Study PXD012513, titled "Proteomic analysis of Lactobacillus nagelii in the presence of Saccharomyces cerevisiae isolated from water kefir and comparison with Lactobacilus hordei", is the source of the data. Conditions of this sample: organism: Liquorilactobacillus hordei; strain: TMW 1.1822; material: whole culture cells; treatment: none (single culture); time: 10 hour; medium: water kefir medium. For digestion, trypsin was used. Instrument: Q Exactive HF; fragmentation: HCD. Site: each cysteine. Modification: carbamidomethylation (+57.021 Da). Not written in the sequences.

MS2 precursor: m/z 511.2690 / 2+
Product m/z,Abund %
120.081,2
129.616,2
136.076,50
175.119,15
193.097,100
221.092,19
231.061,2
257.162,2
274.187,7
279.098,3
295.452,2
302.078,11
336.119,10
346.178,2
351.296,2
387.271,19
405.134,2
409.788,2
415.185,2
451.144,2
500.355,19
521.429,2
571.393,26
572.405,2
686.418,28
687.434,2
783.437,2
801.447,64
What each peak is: 175.119 = y1 +R; 274.187 = y2 +V; 387.271 = y3 +L; 500.355 = y4 +L; 571.393 = y5 +A; 686.418 = y6 +D; 801.447 = y7 +D; 221.092 = b2 +GY; 336.119 = b3 +D; 451.144 = b4 +D; 257.162 = y2-NH3; 783.437 = y7-H2O; 193.097 = a2; 231.061 = internal DD; 279.098 = internal YD; 415.185 = internal DDAL; 136.076 = Imm-Y
Peptide: GYDDALLVR (prob. 99%)
PTMs: none; Elemental formula: C45H72N12O15; Theoretical neutral mass: 1020.5240 Da; Mass error: -0.6 ppm; Explained intensity: 93%; Bonds covered: 7 of 8; Protein match: D-alanine aminotransferase (BSQ49_05380, A0A3Q8C9G4); Position in protein: 165-173; Neutral mass: 1020.523 Da; Order taken from the database: G1-Y2